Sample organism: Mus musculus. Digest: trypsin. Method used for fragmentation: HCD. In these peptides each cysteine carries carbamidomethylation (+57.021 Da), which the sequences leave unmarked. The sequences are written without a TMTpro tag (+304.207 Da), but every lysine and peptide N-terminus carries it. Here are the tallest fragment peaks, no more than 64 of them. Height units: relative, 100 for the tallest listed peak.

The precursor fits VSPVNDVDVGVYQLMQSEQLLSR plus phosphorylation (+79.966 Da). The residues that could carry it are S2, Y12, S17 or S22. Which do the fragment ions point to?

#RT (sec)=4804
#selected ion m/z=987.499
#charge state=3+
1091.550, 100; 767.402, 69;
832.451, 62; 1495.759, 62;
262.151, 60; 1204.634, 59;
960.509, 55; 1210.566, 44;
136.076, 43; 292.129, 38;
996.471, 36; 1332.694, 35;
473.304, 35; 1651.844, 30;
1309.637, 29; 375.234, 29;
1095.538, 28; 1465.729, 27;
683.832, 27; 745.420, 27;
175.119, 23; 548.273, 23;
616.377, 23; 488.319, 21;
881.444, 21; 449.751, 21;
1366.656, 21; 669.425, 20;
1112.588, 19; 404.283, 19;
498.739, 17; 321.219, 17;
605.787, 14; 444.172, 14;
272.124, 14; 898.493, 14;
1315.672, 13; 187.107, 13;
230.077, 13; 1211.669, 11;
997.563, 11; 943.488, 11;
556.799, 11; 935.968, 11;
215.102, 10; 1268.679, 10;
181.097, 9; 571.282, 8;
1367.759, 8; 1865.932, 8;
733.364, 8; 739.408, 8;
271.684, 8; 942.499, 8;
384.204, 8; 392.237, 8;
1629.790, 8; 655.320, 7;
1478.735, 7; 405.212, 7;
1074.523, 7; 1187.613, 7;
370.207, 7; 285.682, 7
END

The fragment evidence, b4 at 767.402, b8 at 1210.566 and y12 at 1495.759, agrees with S2 but not with Y12. b4 at 767.402, y7 at 832.451 and y9 at 1091.550 will fit S2 but will not fit S17. When tested against b4 at 767.402, y7 at 832.451 and y9 at 1091.550, the placement at S2 holds and the placement at S22 does not. The answer is S2, corresponding to VS[+79.9663]PVNDVDVGVYQLMQSEQLLSR.

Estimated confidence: 0.99
Fragment annotation: [(136.076, "Imm-Y"), (175.119, "y1"), (187.107, "internal-DV-CO"), (215.102, "internal-DV"), (230.077, "internal-ND"), (262.151, "y2"), (272.124, "internal-DVG"), (292.129, "internal-YQ"), (375.234, "y3"), (404.283, "b1"), (405.212, "internal-YQL"), (444.172, "internal-NDVD"), (473.304, "b2-H3PO4"), (488.319, "y4"), (571.282, "b2"), (616.377, "y5"), (669.425, "b4-H3PO4"), (739.408, "a4"), (745.420, "y6"), (767.402, "b4"), (832.451, "y7"), (881.444, "b5"), (898.493, "b6-H3PO4"), (942.499, "y8-H2O"), (943.488, "y8-NH3"), (960.509, "y8"), (996.471, "b6"), (997.563, "b7-H3PO4"), (1074.523, "y9-NH3"), (1091.550, "y9"), (1095.538, "b7"), (1112.588, "b8-H3PO4"), (1187.613, "y10-NH3"), (1204.634, "y10"), (1210.566, "b8"), (1268.679, "b10-H3PO4"), (1309.637, "b9"), (1315.672, "y11-NH3"), (1332.694, "y11"), (1366.656, "b10"), (1367.759, "b11-H3PO4"), (1465.729, "b11"), (1478.735, "y12-NH3"), (1495.759, "y12"), (1651.844, "y14"), (1865.932, "y16")]